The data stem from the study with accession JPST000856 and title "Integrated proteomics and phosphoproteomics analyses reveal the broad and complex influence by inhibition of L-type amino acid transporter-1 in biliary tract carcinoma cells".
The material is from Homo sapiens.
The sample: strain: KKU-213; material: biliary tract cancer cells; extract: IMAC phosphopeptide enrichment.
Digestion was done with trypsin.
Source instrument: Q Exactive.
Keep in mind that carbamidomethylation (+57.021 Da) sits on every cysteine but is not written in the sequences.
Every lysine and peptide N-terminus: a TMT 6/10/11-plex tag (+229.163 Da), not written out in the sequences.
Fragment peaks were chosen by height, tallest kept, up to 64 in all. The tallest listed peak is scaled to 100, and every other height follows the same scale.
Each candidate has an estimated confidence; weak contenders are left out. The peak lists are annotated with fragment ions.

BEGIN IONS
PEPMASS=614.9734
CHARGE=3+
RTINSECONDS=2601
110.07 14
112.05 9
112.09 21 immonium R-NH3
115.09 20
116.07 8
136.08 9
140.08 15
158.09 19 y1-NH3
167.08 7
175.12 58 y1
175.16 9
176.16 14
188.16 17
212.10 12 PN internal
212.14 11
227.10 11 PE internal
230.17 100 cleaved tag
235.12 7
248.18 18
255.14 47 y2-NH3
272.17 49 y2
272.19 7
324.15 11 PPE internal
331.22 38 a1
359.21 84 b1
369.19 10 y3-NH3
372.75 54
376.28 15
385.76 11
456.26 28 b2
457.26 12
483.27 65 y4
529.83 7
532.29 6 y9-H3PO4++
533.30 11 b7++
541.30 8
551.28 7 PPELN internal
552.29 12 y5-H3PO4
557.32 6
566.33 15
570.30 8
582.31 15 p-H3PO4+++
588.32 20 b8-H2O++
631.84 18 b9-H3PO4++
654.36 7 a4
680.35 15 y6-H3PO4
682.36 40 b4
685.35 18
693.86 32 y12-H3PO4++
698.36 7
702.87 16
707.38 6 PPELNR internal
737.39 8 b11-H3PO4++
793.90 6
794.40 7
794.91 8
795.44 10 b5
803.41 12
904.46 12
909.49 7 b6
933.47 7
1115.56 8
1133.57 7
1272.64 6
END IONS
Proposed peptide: EPPELNRQS(ph)PNPR (confidence 99%)
PTMs: phosphorylation on S9
Chemical formula: C72[13C]4H125N23[15N]O27P
Theoretical neutral mass: 1841.8988 Da
Backbone bonds with an ion: 9 of 12
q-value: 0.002
Precursor neutral mass: 1841.898 Da
Cleavage: one end was not made by the enzyme
Order taken from the database: P3-E4, Q8-S9, P10-N11